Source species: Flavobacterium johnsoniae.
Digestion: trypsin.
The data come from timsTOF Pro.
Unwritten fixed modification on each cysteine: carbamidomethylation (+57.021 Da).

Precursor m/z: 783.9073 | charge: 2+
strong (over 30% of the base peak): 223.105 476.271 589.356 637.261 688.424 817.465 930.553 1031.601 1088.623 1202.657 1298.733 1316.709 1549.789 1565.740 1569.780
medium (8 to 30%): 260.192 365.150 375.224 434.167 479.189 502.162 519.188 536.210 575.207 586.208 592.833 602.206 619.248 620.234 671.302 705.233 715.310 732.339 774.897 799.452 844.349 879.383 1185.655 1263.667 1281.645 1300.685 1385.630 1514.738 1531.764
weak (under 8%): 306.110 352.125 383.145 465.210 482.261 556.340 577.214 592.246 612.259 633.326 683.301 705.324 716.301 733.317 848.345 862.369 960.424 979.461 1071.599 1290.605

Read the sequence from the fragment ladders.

The neutral mass calculated from the precursor m/z 783.9073 and charge 2+ is 1565.800 Da.

y-ion ladder, read starting at the C-terminus, from H2O plus a proton (19.018):
y ion 375.224: +356.206 = a gap of unknown composition
y ion 476.271: +101.047 = T
y ion 589.356: +113.085 = L/I
y ion 688.424: +99.068 = V
y ion 817.465: +129.041 = E
y ion 930.553: +113.088 = L/I
y ion 1031.601: +101.048 = T
y ion 1088.623: +57.022 = G
y ion 1202.657: +114.034 = N
y ion 1316.709: +114.052 = N
Beyond the last y ion, up to the whole peptide (MH+): 250.10 = possibly S + Y (order not shown)

The b ions, taken from the N-terminus, build up from a proton (1.007):
b ion 365.150: +364.143 = a gap of unknown composition
b ion 479.189: +114.039 = N
b ion 536.210: +57.021 = G
b ion 637.261: +101.051 = T
b ion 879.383: +242.122 = possibly E + L/I, or K + N (order not shown)

Partial sequence: [gap 250.10]NNGTLEVLT[gap 356.206]. Read L as L or I.

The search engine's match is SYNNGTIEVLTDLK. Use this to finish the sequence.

The gap of 250.10 is SY, calculated 250.095.
The gap of 356.206 is DLK, calculated 356.206.
Calculated mass 1565.794 Da; observed 1565.800 Da.

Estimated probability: 0.99
Assigned peaks: a_2 (223.105); b_3 (365.150); y_3 (375.224); y_4 (476.271); b_4 (479.189); b_5-NH3 (519.188); b_5 (536.210); y_5 (589.356); y_11-H2O(2+) (592.833); b_6-H2O (619.248); b_6-NH3 (620.234); b_6 (637.261); y_6 (688.424); b_7-H2O (732.339); b_7-NH3 (733.317); prec-H2O(2+) (774.897); y_7-H2O (799.452); y_7 (817.465); b_8-NH3 (862.369); b_8 (879.383); y_8 (930.553); y_9 (1031.601); y_10-NH3 (1071.599); y_10 (1088.623); y_11 (1202.657); y_12 (1316.709)